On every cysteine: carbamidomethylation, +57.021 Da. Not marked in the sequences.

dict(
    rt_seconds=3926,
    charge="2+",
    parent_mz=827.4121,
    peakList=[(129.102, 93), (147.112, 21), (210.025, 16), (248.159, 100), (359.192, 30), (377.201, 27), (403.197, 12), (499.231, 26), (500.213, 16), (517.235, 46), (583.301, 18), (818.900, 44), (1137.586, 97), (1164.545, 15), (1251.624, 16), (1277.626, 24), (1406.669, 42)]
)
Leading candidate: [-17.0265]-QYKNPHNGEIIETK [probable]
Formula: C73H112N20O24; Calculated mass: 1652.8158 Da; Mass error: -3.7 ppm; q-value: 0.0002; Taxon: Pseudomonas putida; Measured neutral mass: 1652.810 Da
Matched peaks: 129.102: y1-H2O, 147.112: y1, 248.159: y2, 359.192: y3-H2O, 377.201: y3, 403.197: b3, 499.231: b4-H2O, 500.213: b4-NH3, 517.235: b4, 818.900: p-NH3++, 1137.586: y10, 1164.545: b10, 1251.624: y11, 1277.626: b11, 1406.669: b12

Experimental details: Sample from Pseudomonas putida KT2440. Conditions of this sample: strain: PaW85 (KT2440 isogenic); material: whole cells; genotype: truA deletion; medium: M9 glucose + casamino acids; time: mid-log phase. Protease: trypsin. The instrument was LTQ Orbitrap XL.